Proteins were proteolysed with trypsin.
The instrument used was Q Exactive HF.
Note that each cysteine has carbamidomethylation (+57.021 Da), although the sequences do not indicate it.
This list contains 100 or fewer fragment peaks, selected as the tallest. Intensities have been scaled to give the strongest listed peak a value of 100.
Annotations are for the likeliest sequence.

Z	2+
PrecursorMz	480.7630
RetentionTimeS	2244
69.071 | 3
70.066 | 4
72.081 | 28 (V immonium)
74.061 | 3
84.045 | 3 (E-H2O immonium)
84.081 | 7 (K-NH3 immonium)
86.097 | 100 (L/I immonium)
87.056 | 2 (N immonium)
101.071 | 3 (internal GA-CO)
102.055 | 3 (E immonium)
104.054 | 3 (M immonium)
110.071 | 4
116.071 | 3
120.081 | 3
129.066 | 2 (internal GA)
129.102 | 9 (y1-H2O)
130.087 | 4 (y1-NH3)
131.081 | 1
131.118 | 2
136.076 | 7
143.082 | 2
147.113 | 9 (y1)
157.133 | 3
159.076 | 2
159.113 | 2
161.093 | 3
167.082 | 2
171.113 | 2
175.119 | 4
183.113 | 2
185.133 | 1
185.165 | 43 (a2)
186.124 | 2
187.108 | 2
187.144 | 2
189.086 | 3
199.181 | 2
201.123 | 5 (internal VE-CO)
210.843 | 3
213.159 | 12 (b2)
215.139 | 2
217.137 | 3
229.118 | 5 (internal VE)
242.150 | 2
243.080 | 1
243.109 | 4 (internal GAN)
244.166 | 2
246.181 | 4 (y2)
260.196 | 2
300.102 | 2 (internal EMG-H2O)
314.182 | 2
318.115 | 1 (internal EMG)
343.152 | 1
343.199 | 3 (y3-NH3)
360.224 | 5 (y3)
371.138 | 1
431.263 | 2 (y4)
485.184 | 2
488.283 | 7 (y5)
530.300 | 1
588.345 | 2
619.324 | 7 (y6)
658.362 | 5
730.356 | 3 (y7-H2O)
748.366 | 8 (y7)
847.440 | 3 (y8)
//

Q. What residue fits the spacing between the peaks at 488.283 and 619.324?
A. Here the gap is 131.041, a match for methionine (M) with its residue mass of 131.040.

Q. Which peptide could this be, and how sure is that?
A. IVEMGANVK
Match confidence: 99%

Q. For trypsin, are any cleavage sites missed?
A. No, none.